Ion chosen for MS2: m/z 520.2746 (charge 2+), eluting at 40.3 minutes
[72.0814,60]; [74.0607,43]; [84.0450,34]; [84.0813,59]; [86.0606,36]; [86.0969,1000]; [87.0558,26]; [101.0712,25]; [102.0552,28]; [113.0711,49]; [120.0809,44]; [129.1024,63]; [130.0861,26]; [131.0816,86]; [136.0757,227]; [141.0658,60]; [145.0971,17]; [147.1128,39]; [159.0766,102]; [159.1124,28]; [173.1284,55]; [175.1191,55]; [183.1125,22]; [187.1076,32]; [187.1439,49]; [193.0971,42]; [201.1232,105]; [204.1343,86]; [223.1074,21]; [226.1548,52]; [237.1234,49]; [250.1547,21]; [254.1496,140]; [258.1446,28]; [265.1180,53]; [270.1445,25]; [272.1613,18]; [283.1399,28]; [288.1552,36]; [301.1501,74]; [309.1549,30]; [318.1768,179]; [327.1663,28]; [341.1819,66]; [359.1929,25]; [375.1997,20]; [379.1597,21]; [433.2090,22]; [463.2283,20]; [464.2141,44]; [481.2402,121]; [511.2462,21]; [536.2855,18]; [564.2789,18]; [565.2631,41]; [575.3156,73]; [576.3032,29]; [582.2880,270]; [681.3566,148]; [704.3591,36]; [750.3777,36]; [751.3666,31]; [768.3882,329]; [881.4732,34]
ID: GTISVTYNGK (99%)
Molecular formula: C45H74N12O16 | Monoisotopic mass: 1038.5346 Da | Precursor error: +0.1 ppm | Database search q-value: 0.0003 | From protein: Lipoprotein (PBR_2584, D8DYT9) | Location: 84-93 | Measured neutral mass: 1038.535 Da | Order taken from the database: G1-T2
Annotation: 86.0969 [immonium L/I], 768.3882 [y7], 582.2880 [y5], 136.0757 [immonium Y], 318.1768 [y3], 681.3566 [y6], 254.1496 [b3-H2O], 481.2402 [y4], 201.1232 [int. IS], 159.0766 [b2], 131.0816 [a2], 204.1343 [y2], 301.1501 [y3-NH3], 341.1819 [y6(2+)], 129.1024 [y1-H2O], 72.0814 [immonium V], 141.0658 [b2-H2O], 84.0813 [immonium K-NH3], 173.1284 [int. IS-CO], 265.1180 [int. TY], 237.1234 [int. TY-CO], 464.2141 [y4-NH3], 74.0607 [immonium T], 565.2631 [y5-NH3], 147.1128 [y1], 288.1552 [int. SVT], 704.3591 [b7-H2O], 750.3777 [y7-H2O], 881.4732 [y8], 187.1076 [y2-NH3], 751.3666 [y7-NH3], 130.0861 [y1-NH3], 87.0558 [immonium N], 270.1445 [int. SVT-H2O], 359.1929 [b4], 183.1125 [int. IS-H2O], 379.1597 [int. TYN], 463.2283 [y4-H2O], 272.1613 [b3], 564.2789 [y5-H2O]

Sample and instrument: The origin of the sample is Segatella baroniae B14. The sample: strain: B14; material: cells; medium: M2-B. The peptides result from digestion with trypsin. Precursors were fragmented using HCD; instrument: Q Exactive HF.